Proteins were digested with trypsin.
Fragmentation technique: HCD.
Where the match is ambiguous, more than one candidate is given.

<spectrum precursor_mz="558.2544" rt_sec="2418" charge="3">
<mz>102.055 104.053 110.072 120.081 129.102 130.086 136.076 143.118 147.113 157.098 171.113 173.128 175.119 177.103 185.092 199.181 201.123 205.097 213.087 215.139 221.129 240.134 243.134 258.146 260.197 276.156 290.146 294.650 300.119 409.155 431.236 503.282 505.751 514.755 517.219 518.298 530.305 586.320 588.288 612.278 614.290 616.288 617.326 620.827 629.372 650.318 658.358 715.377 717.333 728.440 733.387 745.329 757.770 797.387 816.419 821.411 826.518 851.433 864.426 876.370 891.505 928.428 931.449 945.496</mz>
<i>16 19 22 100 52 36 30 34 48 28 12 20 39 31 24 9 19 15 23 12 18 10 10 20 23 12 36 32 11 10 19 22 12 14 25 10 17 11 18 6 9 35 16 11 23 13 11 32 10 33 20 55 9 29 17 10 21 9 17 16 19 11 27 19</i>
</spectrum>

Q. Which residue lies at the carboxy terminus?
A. Lysine, i.e. K.

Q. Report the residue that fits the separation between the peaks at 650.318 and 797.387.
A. They sit 147.069 apart, and that matches phenylalanine (F) (residue mass 147.068).

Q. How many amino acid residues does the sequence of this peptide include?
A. Residues: 13.

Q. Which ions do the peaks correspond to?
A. y1 +K = 147.113, y2 +E = 276.156, y4 +NI = 503.282, y5 +M(ox) = 650.318, y6 +F = 797.387, y7 +M = 928.428, b4 = 517.219, b5 +V = 616.288, b6 +E = 745.329, b7 +M = 876.370, y1-H2O = 129.102, y1-NH3 = 130.086, y2-H2O = 258.146, y5-CH4SO = 586.320, y6-CH4SO = 733.387, y7-CH4SO = 864.426, a5 = 588.288, a6 = 717.333, int FM(ox)N = 409.155, immonium E = 102.055, immonium M = 104.053, immonium F = 120.081

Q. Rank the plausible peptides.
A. {"MDRNVEMFM(ox)NIEK": "secure, 99%"}

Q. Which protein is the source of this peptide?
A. SWI/SNF complex subunit SMARCC1 (SMARCC1, Q92922, Homo sapiens), residues 145 to 157.

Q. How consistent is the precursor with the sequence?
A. Since the calculated m/z is 558.2546, the error works out to -0.3 ppm.